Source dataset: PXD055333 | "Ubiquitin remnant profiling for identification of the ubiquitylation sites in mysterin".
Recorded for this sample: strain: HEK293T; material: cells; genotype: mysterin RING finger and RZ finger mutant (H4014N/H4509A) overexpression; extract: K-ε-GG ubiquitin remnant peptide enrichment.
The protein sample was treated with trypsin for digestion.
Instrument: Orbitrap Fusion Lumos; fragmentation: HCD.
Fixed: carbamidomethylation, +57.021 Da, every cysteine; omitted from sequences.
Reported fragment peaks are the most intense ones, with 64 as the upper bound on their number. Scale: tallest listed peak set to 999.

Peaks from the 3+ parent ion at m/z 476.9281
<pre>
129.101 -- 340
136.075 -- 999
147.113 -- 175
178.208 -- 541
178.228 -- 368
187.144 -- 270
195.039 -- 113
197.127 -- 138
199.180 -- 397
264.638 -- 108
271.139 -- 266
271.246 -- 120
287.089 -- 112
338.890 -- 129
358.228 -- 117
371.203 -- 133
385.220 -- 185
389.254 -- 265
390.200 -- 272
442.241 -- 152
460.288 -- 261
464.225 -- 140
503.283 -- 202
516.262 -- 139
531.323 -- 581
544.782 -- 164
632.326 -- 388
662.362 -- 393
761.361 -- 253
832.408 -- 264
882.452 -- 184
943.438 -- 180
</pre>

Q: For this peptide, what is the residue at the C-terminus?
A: Lysine (K).

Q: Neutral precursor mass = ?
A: Taking the proton mass 1.00728 off the m/z and then multiplying by 3 gives 1427.762 Da.

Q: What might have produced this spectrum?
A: ILK(gg)QAEELNEK
Match confidence: almost certain

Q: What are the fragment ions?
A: y1 (147.113), y3 (390.200), y4 (503.283), y5 (632.326), y6 (761.361), y7 (832.408), y1-H2O (129.101), y8-NH3 (943.438), a2 (199.180), int K(gg)QA (442.241)

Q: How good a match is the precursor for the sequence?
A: The mass error is +0.3 ppm, as the calculated m/z is 476.9279.

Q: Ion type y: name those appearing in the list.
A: y1, y3, y4, y5, y6 and y7.

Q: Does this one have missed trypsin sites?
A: None were missed.